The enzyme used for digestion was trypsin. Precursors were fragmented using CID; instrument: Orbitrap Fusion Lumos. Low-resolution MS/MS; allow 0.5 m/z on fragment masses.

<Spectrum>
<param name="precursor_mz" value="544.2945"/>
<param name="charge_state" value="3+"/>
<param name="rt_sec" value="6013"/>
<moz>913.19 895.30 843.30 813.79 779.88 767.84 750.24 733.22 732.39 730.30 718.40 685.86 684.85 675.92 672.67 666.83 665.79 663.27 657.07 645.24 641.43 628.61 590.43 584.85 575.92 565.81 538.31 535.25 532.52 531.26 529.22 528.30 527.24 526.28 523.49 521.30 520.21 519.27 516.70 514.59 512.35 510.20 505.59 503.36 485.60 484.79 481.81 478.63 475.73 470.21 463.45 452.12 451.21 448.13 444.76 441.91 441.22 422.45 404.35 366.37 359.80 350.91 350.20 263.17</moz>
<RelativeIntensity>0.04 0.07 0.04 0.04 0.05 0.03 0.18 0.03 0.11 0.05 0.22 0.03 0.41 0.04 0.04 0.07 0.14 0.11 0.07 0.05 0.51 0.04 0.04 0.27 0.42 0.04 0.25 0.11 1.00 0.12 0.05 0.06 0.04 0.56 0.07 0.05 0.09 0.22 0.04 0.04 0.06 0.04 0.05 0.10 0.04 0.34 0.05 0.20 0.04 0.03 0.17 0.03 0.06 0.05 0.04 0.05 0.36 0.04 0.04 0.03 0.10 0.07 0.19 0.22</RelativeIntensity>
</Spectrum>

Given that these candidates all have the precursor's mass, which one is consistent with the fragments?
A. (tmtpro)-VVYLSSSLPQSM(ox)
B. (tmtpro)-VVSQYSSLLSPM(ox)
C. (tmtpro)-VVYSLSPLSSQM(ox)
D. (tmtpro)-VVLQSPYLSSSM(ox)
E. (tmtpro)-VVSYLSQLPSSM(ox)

It is B, (tmtpro)-VVSQYSSLLSPM(ox). Matched b and y ions stand at 5 for A, 11 for B, 3 for C, 2 for D and 3 for E.

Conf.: confident
Ion assignments: [(263.17, "y2"), (350.20, "y3"), (359.80, "b4^2"), (404.35, "b1"), (441.22, "b5^2"), (484.79, "b6^2"), (503.36, "b2"), (519.27, "b7-H2O^2"), (538.31, "precursor-H2O^3"), (575.92, "b8-H2O^2"), (584.85, "b8^2"), (590.43, "b3"), (641.43, "b9^2"), (663.27, "y6"), (684.85, "b10^2"), (718.40, "b4"), (750.24, "y7")]